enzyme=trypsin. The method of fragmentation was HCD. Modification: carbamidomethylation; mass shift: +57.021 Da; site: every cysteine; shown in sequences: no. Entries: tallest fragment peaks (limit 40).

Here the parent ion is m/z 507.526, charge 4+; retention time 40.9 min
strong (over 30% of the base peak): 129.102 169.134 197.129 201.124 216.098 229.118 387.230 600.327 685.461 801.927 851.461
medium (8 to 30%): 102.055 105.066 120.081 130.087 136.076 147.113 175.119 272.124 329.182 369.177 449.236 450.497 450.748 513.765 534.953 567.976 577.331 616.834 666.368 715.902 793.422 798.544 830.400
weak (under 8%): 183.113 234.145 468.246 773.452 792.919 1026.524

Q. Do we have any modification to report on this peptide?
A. No modifications to list.

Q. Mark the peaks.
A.
y1 +K 147.113
y2 +S 234.145
y4 +SQ 449.236
y5 +K 577.331
y7 +PV 773.452
y7(2+) 387.230
y11(2+) 616.834
y12(2+) +V 666.368
y13(2+) +V 715.902
y15(2+) +GD 801.927
y15(3+) 534.953
y16(2+) +V 851.461
y16(3+) 567.976
y17(3+) +P 600.327
y17(4+) 450.497
b2 +VE 229.118
y1-H2O 129.102
y1-NH3 130.087
y15-H2O(2+) 792.919
a2 201.124
int. PV-CO 169.134
int. PV 197.129
int. SQ 216.098
int. VGD 272.124
int. PVGD 369.177
int. PVGDV 468.246
Imm-E 102.055
y17(4+) isotope 450.748
y15-H2O(2+) isotope 793.422

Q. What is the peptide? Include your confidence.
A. VEPVGDVVSTRDPVKSQSK - 99%